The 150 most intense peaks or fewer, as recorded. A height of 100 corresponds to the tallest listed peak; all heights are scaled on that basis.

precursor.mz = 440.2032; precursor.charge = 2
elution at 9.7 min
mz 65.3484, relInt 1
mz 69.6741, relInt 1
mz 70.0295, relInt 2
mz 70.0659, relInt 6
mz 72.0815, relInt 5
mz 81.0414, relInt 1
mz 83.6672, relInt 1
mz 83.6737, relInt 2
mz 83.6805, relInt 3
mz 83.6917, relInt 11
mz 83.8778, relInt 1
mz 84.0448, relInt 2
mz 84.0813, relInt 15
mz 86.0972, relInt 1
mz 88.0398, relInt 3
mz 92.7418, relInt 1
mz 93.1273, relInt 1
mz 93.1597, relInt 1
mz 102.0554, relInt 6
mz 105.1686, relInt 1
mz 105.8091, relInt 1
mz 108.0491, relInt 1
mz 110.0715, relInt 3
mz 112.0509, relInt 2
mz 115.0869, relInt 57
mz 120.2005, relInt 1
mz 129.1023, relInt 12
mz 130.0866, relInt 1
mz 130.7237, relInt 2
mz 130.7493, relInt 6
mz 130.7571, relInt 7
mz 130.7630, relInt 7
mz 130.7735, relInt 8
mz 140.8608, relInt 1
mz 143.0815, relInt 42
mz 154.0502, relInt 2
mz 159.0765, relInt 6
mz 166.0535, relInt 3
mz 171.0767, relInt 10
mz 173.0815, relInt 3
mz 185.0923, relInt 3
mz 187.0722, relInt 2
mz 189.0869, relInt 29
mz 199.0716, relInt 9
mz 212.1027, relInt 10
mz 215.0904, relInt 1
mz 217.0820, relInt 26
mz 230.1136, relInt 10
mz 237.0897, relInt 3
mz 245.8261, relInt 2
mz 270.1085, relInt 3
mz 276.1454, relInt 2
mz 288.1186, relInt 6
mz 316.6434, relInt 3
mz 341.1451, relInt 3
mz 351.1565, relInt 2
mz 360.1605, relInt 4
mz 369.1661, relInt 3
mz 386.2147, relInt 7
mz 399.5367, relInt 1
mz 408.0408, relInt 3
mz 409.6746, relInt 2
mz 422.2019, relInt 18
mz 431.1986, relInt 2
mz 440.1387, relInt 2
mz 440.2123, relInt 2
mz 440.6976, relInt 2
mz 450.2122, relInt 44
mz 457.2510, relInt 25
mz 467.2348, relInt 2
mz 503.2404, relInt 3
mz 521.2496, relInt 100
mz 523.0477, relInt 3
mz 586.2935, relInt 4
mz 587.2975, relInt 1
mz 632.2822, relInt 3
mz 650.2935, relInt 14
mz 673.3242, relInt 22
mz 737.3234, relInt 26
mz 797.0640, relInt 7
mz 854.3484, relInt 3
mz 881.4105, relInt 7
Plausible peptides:
* AASEAGRAM(ox) - 0.99
Mods: oxidation on M9 | Chemical formula: C33H58N12O14S | Error: +0.3 ppm | Matched intensity: 71% | Bond coverage: 6 of 8 | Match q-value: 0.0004 | Source protein: Protein FAM50A (FAM50A, Q14320) | Stretches of unproven order: G6-R7
Identified fragments: 84.0448 imm(E-H2O); 102.0554 imm(E); 115.0869 a2+; 143.0815 b2+; 159.0765 int(AS); 166.0535 y1+; 189.0869 int(SE-CO); 199.0716 int(SE-H2O); 212.1027 b3-H2O+; 217.0820 int(SE); 230.1136 b3+; 237.0897 y2+; 270.1085 int(ASE-H2O); 288.1186 int(ASE); 316.6434 y6-H2O++; 341.1451 b4-H2O+; 360.1605 y7-H2O++; 369.1661 y7++; 386.2147 y4-CH4SO+; 431.1986 prec-H2O++; 450.2122 y4+; 457.2510 y5-CH4SO+; 521.2496 y5+; 586.2935 y6-CH4SO+; 587.2975 y6-CH4SO+ iso1; 632.2822 y6-H2O+; 650.2935 y6+; 673.3242 y7-CH4SO+; 737.3234 y7+

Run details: Species: Homo sapiens. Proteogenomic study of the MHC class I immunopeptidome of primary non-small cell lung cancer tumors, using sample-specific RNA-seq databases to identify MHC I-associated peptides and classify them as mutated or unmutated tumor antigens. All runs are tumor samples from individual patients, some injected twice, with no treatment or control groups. Digestion: none; peptides measured without protease treatment. The measurements were made on orbitrap.